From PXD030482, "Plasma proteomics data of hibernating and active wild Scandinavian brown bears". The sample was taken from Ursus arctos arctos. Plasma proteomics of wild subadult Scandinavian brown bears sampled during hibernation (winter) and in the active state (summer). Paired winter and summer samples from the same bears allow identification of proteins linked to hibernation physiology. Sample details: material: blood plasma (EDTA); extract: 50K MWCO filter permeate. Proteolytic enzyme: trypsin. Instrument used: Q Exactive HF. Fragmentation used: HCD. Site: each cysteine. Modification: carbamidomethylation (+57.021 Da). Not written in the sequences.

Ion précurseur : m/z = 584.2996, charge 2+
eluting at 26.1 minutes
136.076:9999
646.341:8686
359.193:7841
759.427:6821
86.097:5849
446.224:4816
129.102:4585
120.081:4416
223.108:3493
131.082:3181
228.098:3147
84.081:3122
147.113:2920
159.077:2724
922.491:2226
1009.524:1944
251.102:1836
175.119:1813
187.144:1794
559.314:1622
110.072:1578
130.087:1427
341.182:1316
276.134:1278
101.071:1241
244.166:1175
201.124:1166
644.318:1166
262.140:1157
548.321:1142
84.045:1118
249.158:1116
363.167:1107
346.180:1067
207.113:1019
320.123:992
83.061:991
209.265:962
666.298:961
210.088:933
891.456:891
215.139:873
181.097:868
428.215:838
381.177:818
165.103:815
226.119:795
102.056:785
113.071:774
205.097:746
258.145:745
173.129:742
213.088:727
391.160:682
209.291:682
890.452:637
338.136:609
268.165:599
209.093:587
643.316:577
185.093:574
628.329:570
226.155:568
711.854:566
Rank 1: ASSYLSLSPDK
Probability: 99%
PTMs: none; Calculated monoisotopic mass: 1166.5819 Da; Backbone bonds with an ion: 9 of 10; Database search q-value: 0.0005; Cleavage: one end was not made by the enzyme; Order not fixed by the main ion series: A1-S2
Ion assignments:
84.081: immonium K-NH3
86.097: immonium L/I
129.102: y1-H2O
130.087: y1-NH3
131.082: a2
136.076: immonium Y
147.113: y1
159.077: b2
173.129: int. LS-CO
185.093: int. SP
201.124: int. LS
213.088: int. PD
223.108: int. SY-CO
228.098: b3-H2O
251.102: int. SY
262.140: y2
320.123: int. SSY-H2O
338.136: int. SSY
341.182: y3-H2O
359.193: y3
391.160: b4-H2O
428.215: y4-H2O
446.224: y4
559.314: y5
628.329: y6-H2O
646.341: y6
759.427: y7
922.491: y8
1009.524: y9